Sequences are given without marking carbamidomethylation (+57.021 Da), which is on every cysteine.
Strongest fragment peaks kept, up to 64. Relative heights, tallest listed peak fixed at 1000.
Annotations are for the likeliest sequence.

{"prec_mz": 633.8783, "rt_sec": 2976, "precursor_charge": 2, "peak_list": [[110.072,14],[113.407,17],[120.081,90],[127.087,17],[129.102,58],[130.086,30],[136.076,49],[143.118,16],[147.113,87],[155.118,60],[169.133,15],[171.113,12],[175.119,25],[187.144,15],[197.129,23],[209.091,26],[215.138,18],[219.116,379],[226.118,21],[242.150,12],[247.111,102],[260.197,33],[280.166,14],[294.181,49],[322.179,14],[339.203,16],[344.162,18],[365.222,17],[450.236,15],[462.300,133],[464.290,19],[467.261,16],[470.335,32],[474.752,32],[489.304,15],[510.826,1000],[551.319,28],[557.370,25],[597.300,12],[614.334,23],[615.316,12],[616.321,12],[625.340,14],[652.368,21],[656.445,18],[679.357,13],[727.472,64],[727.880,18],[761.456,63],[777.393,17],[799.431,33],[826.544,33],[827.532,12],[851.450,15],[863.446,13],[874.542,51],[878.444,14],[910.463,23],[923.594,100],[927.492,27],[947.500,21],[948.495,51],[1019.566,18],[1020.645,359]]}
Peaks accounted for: 510.826 y10^2, 219.116 a2, 1020.645 y10, 462.300 y9^2, 247.111 b2, 923.594 y9, 147.113 y1, 727.472 y7, 129.102 y1-H2O, 294.181 int(VPP), 826.544 y8, 260.197 y2, 470.335 y4, 130.086 y1-NH3, 551.319 int(PPVAVS), 557.370 y5, 197.129 int(VP), 464.290 int(PPVAV), 344.162 b3, 365.222 int(PPVA), 143.118 int(VA-CO), 169.133 int(VP-CO), 280.166 b3-CH4SO, 171.113 int(VA)
Possible identities: {"M[Oxidation]VPPVAVSPLIK": "99%"}
Share of listed intensity explained: 73%
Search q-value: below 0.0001
From protein: ATP synthase F(0) complex subunit e, mitochondrial (atp5mea, A0A2U9CEW7)
Protein positions: 1-12
Species: Scophthalmus maximus
Measured neutral mass: 1265.742 Da
Stretches of unproven order: M1-V2, A6-V7, P9-L10

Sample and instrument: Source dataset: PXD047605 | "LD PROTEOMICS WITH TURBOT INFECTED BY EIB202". The biological material was derived from Scophthalmus maximus. Experimental condition: material: liver lipid droplets; time: 48 hours post-injection; treatment: PBS injection (control). Enzyme: trypsin. The spectra come from Q Exactive HF, and fragmentation was by HCD.